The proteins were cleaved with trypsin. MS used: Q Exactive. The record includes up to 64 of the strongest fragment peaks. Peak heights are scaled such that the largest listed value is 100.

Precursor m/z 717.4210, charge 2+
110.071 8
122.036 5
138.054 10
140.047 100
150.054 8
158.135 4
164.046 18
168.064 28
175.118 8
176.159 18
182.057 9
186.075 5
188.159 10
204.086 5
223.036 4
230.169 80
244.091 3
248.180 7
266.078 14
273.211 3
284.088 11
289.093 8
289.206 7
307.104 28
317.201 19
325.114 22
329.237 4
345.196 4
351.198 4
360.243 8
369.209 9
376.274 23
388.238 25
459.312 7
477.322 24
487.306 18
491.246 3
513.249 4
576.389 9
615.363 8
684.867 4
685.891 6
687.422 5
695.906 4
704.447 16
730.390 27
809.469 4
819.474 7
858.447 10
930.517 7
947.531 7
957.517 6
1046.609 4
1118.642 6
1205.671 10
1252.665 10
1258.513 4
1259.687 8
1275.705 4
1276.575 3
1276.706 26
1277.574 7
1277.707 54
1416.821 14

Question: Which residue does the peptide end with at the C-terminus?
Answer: Lysine, symbol K.

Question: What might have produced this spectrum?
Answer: [TMT6plex]-SAVQDQVTK[TMT6plex] (very high)

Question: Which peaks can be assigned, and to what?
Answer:
376.274  y1
477.322  y2
576.389  y3
704.447  y4
819.474  y5
947.531  y6
1046.609  y7
317.201  b1
388.238  b2
487.306  b3
615.363  b4
730.390  b5
858.447  b6
957.517  b7
687.422  y4-NH3
289.206  a1
360.243  a2
459.312  a3
230.169  tag ion

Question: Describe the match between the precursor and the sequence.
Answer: The error is -1.2 ppm, given a calculated m/z of 717.4218.